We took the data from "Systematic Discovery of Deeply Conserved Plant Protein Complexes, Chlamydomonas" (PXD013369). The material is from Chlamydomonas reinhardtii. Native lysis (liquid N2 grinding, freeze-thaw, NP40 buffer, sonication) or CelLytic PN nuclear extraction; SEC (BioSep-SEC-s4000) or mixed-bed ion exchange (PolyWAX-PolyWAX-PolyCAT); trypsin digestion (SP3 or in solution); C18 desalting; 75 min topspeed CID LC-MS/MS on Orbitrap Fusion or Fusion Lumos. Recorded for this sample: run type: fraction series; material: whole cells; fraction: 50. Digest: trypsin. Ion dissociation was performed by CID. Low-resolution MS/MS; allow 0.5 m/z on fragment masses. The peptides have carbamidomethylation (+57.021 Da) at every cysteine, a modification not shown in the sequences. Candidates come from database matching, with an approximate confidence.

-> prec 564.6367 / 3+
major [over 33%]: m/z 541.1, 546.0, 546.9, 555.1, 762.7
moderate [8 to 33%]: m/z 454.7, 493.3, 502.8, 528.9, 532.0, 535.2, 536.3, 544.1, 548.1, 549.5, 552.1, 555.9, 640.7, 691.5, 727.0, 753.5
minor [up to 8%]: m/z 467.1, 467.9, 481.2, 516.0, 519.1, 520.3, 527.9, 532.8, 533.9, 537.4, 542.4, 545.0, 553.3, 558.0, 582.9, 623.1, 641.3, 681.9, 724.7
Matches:
- APAATPQVTKDEPAPAK, very likely, 90%
Modified residues: none; Chemical formula: C74H122N20O25; Calculated mass: 1690.8890 Da; Precursor mass error: -0.4 ppm; Matched intensity: 37%; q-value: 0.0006; Source protein: HTH La-type RNA-binding domain-containing protein (CHLRE_10g441200v5, A0A2K3DAI3); Precursor neutral mass: 1690.888 Da; Residues whose order the peaks leave open: A1-P2, T5-K17
Peak identities:
541.1 b(11) 2+ or y(16) 3+
762.7 y(15) 2+
727.0 y(14) 2+
691.5 y(13) 2+
532.0 b(11)-H2O 2+